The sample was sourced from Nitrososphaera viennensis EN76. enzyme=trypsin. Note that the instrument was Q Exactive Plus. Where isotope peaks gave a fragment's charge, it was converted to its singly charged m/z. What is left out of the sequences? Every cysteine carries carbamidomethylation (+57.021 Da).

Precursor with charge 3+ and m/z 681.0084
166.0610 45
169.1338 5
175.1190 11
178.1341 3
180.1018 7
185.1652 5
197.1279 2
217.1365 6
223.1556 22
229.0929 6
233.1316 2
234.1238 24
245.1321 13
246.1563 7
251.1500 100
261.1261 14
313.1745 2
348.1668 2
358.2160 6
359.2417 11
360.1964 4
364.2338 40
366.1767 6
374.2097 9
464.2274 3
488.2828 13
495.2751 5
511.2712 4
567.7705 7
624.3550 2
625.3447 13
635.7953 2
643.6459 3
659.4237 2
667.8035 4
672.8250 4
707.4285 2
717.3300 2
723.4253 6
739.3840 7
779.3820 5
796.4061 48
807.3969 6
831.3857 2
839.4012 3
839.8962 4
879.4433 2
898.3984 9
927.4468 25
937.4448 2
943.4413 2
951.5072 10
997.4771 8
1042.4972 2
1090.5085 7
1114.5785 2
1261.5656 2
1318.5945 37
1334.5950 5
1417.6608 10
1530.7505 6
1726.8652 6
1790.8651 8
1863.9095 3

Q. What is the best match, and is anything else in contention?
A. IHLM(+15.99)LVGGNYMGNHELAR
Match confidence: confident, 99%

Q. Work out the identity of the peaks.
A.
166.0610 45 none
169.1338 5 none
175.1190 11 y1
178.1341 3 none
180.1018 7 none
185.1652 5 none
197.1279 2 none
217.1365 6 none
223.1556 22 a2
229.0929 6 internal GGN
233.1316 2 internal LM(+15.99)-28
234.1238 24 none
245.1321 13 none
246.1563 7 y2
251.1500 100 b2
261.1261 14 internal LM(+15.99)
313.1745 2 y5(2+)
348.1668 2 none
358.2160 6 none
359.2417 11 y3
360.1964 4 internal M(+15.99)LV
364.2338 40 b3
366.1767 6 none
374.2097 9 internal LM(+15.99)L
464.2274 3 y8(2+)
488.2828 13 y4
495.2751 5 none
511.2712 4 b4
567.7705 7 none
624.3550 2 b5
625.3447 13 y5
635.7953 2 none
643.6459 3 none
659.4237 2 b6-64
667.8035 4 none
672.8250 4 none
707.4285 2 none
717.3300 2 none
723.4253 6 b6
739.3840 7 y6
779.3820 5 y7-17
796.4061 48 y7
807.3969 6 y15-64(2+)
831.3857 2 none
839.4012 3 y15(2+)
839.8962 4 y15(2+) 13C
879.4433 2 none
898.3984 9 none
927.4468 25 y8
937.4448 2 none
943.4413 2 none
951.5072 10 b9
997.4771 8 none
1042.4972 2 none
1090.5085 7 y9
1114.5785 2 b10
1261.5656 2 y11
1318.5945 37 y12
1334.5950 5 none
1417.6608 10 y13
1530.7505 6 y14
1726.8652 6 y16-64
1790.8651 8 y16
1863.9095 3 none

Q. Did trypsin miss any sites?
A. Count: 0.

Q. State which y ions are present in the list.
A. y1, y2, y3, y4, y5, y6, y7, y8, y9, y11, y12, y13, y14, y15 and y16.

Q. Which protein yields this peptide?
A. Uncharacterized protein (NVIE_014250, A0A060HK41), residues 51 to 68.

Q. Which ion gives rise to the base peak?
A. m/z 251.1500 is labelled b2, which refers to the first 2 residues (IH), charge 1+.